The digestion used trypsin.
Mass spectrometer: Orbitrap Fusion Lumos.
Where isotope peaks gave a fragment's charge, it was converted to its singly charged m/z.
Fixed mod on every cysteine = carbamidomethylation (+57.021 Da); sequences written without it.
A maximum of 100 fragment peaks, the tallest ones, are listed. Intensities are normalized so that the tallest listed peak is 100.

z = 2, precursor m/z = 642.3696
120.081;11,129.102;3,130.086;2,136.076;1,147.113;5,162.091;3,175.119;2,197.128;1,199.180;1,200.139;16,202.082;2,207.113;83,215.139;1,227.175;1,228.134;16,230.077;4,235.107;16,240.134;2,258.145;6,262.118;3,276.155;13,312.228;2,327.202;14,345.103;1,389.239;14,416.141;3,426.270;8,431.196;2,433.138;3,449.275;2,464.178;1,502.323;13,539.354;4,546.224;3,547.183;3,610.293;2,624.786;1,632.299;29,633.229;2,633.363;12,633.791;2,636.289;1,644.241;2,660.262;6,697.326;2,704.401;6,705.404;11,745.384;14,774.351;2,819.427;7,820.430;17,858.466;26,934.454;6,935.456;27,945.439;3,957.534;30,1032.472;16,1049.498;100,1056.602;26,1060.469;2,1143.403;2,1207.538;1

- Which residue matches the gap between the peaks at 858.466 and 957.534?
  The observed gap, 99.068, agrees with the residue mass of valine (V), 99.068.

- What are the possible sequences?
  NIVVILPSSGER
Est. probability: 99%
Other contenders: none found

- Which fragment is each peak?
  y(1) = 175.119, a(2) = 200.139, b(2) = 228.134, int IVV = 312.228, b(3) = 327.202, b(4) = 426.270, b(5) = 539.354, y(6) = 632.299, prec-18^2 = 633.363, y(7) = 745.384, y(8) = 858.466, y(9) = 957.534, y(10) = 1056.602

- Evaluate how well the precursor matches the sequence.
  The computed m/z is 642.3695; the error is therefore +0.1 ppm.